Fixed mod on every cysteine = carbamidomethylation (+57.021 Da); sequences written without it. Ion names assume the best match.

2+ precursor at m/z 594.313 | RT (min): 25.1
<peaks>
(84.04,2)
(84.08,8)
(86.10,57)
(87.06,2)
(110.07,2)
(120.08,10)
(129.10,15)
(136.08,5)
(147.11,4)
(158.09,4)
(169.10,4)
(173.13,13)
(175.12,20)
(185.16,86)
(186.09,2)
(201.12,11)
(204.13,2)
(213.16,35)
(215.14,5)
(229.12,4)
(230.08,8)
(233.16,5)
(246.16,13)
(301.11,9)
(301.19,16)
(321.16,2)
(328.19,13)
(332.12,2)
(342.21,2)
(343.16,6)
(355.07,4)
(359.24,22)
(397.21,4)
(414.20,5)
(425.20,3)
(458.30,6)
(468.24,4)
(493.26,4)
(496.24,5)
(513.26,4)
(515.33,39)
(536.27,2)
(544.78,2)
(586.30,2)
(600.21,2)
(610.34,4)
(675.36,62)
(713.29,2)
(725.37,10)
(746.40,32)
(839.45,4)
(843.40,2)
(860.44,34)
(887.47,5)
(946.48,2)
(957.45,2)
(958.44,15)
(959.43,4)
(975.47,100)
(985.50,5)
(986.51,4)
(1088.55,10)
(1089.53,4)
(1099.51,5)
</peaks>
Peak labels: 175.12 [y1 +R] | 246.16 [y2 +A] | 359.24 [y3 +L] | 458.30 [y4 +V] | 515.33 [y5 +G] | 675.36 [y6 +C] | 746.40 [y7 +A] | 860.44 [y8 +N] | 975.47 [y9 +D] | 1088.55 [y10 +L] | 544.78 [y10²⁺] | 213.16 [b2 +VL] | 328.19 [b3 +D] | 513.26 [b5 +NA] | 158.09 [y1-NH3] | 957.45 [y9-H2O] | 958.44 [y9-NH3] | 536.27 [y10-NH3²⁺] | 425.20 [b4-NH3] | 496.24 [b5-NH3] | 713.29 [b7-NH3] | 185.16 [a2] | 186.09 [int(NA)] | 201.12 [int(LD-CO)] | 229.12 [int(LD)] | 230.08 [int(DN)] | 301.11 [int(DNA)] | 343.16 [int(LDN)] | 414.20 [int(LDNA)] | 86.10 [immonium L/I] | 87.06 [immonium N]
Rank 1: VLDNACGVLAR
ID confidence: 99%
Share of listed intensity explained: 79%; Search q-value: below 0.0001; Protein: Importin N-terminal domain-containing protein (NEZAVI_LOCUS1864, A0A9P0H2X1); Location: 952-962; Order taken from the database: none

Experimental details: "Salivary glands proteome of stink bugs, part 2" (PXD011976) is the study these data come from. organism=Nezara viridula. Sample details: material: salivary glands; sex and stage: mature female; extract: soluble protein extract, trypsin digest. Enzyme: trypsin. Tandem mass spectra were obtained on Q Exactive Plus.